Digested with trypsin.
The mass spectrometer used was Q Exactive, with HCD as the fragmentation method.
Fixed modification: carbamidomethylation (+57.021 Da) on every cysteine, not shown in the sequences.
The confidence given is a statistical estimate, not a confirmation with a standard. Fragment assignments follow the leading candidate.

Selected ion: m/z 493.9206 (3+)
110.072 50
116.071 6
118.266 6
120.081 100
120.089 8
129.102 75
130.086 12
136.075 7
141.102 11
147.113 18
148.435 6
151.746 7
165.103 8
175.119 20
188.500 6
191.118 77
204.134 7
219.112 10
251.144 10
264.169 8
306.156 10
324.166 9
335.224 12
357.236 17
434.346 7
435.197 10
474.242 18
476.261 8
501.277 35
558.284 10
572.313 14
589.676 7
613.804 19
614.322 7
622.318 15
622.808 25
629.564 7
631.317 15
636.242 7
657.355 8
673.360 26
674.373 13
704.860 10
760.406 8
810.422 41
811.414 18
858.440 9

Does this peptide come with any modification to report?
No modification to report.

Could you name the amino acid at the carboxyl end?
Arginine, symbol R.

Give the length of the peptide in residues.
Residue count: 14.

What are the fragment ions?
110.072 H immonium | 120.081 F immonium | 175.119 y1 | 191.118 a2 | 219.112 b2 | 251.144 y5^2 | 306.156 int. SVH-18 | 324.166 int. SVH | 474.242 y9^2 | 501.277 y5 | 558.284 y11-18^2 | 572.313 y6 | 622.318 y12-18^2 | 622.808 y12-17^2 | 631.317 y12^2 | 673.360 y7 | 704.860 y13^2 | 810.422 y8

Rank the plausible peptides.
AFQSVHHTAPSAAR
Certainty: 99%

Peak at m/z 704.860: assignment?
The identity of the m/z 704.860 peak is y13^2: the last 13 residues (FQSVHHTAPSAAR), charge 2+.

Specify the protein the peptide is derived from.
Transcriptional regulator, effector binding domain protein (ANACAC_03084, B0MHX2, Anaerostipes caccae), residues 91 to 104.